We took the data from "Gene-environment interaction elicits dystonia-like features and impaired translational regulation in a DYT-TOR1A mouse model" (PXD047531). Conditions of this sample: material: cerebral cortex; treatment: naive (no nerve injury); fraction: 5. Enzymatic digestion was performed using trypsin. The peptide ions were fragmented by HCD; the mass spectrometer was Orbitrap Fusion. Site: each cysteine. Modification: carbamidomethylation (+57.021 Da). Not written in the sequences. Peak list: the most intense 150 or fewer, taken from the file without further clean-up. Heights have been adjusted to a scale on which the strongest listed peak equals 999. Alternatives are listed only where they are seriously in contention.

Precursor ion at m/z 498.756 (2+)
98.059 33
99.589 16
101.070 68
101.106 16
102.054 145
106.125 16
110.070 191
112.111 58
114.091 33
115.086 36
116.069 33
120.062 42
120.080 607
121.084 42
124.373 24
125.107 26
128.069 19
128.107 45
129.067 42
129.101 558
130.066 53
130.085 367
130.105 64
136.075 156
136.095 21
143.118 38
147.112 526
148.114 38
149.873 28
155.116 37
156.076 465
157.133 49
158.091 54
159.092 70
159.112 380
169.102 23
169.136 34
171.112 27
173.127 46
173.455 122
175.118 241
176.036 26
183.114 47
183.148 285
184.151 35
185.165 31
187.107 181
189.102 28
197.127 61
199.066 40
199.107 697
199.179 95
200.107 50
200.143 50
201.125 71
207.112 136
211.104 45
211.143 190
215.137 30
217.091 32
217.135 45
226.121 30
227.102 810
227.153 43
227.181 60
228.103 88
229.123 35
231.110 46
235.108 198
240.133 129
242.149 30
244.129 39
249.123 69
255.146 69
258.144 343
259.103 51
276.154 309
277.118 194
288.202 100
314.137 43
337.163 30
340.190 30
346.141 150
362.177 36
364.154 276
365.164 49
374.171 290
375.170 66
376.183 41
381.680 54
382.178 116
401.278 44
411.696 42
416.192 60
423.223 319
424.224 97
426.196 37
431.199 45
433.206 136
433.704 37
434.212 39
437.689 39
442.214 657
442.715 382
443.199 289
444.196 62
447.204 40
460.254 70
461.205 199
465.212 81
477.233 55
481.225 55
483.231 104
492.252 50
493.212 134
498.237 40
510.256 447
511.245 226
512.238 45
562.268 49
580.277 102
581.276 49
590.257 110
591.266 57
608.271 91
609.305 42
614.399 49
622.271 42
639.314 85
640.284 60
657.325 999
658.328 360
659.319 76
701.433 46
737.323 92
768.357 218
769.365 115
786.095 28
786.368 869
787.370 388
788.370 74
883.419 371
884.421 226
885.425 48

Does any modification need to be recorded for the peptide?
No, none.

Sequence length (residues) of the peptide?
A total of 8 residues.

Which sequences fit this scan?
LPEFSFEK (99%)

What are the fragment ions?
657.325 -> y5, 786.368 -> y6, 227.102 -> internal PE, 199.107 -> internal PE-CO, 442.214 -> y7++, 120.080 -> immonium F, 129.101 -> y1-H2O, 147.112 -> y1, 510.256 -> y4, 787.370 -> y6 M+1, 442.715 -> y7++ M+1, 883.419 -> y7, 130.085 -> y1-NH3, 658.328 -> y5 M+1, 258.144 -> y2-H2O, 423.223 -> y3, 276.154 -> y2, 374.171 -> internal PEF, 183.148 -> a2, 884.421 -> y7 M+1, 768.357 -> y6-H2O, 461.205 -> internal PEFS, 235.108 -> internal FS, 277.118 -> internal EF, 211.143 -> b2, 102.054 -> immonium E, 433.206 -> y7-H2O++, 207.112 -> internal FS-CO, 382.178 -> internal FSF, 769.365 -> y6-H2O M+1, 424.224 -> y3 M+1, 608.271 -> internal PEFSF, 228.103 -> internal PE M+1, 639.314 -> y5-H2O, 788.370 -> y6 M+2, 249.123 -> internal EF-CO, 130.105 -> y1-H2O M+1, 885.425 -> y7 M+2, 121.084 -> immonium F M+1, 148.114 -> y1 M+1, 433.704 -> y7-H2O++ M+1, 184.151 -> a2 M+1, 340.190 -> b3, 101.106 -> immonium K